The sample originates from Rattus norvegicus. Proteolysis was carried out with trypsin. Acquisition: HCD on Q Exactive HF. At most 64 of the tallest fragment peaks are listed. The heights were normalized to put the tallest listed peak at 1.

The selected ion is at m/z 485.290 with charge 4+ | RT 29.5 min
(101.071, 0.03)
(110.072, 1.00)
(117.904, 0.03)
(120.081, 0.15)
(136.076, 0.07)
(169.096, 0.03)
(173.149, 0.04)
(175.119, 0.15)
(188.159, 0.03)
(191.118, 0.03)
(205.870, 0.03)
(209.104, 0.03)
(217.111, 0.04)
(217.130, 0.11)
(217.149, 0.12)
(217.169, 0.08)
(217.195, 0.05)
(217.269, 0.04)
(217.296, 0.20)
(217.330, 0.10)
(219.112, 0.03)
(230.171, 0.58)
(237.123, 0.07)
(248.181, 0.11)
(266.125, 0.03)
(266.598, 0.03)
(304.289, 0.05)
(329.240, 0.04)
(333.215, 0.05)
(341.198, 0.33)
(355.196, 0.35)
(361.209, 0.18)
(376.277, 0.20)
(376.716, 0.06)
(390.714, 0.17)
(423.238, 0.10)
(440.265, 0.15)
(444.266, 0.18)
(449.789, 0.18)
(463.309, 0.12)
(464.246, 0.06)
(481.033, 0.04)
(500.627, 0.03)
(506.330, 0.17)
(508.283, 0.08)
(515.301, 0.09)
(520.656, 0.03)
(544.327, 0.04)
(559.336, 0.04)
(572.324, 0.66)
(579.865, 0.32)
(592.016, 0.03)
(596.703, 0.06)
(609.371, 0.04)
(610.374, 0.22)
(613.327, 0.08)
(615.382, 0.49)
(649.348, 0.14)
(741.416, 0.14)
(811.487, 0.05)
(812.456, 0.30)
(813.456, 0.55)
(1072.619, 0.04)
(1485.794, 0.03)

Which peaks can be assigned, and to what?
175.12 -> y1 +R, 440.27 -> y4 +PPA, 449.79 -> y6^2 +TK(tmt), 506.33 -> y7^2 +L, 579.87 -> y8^2 +F, 615.38 -> y9^2 +A, 329.24 -> b1 +(tmt)-V, 444.27 -> b2 +D, 515.30 -> b3 +A, 572.32 -> b4 +G, 355.20 -> b5^2 +H, 390.71 -> b6^2 +A, 464.25 -> b7^2 +F, 423.24 -> y4-17, 544.33 -> a4, 481.03 -> parent-17^4, 169.10 -> internal-PA, 191.12 -> internal-AF-28, 209.10 -> internal-HA, 219.11 -> internal-AF, 266.13 -> internal-AGH, 110.07 -> Imm-H, 120.08 -> Imm-F, 230.17 -> tag ion

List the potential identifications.
* (tmt)-VDAGHAFLTK(tmt)PPAR [0.99]

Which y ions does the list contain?
y1, y4, y6, y7, y8 and y9.

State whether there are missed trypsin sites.
Zero missed sites.

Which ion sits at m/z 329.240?
The ion observed at m/z 329.240 is b1. It represents the first residue (V), charge 1+.